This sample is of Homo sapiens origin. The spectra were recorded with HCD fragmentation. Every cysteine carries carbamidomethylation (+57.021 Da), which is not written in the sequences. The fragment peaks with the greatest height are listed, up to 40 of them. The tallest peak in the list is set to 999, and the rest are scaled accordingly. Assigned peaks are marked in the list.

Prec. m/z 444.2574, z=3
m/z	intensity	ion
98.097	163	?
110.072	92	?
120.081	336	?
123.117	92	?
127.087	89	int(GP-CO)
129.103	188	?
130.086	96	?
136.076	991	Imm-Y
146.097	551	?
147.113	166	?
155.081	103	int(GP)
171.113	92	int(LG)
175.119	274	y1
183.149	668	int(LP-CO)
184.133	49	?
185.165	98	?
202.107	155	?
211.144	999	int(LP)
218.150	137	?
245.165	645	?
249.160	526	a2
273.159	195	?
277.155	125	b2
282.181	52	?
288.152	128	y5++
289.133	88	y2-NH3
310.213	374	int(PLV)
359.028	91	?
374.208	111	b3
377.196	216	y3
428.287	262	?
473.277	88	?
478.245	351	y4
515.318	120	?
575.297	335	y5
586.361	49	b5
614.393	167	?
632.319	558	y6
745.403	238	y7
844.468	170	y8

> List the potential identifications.
YLPLVLGPTAMR, near certain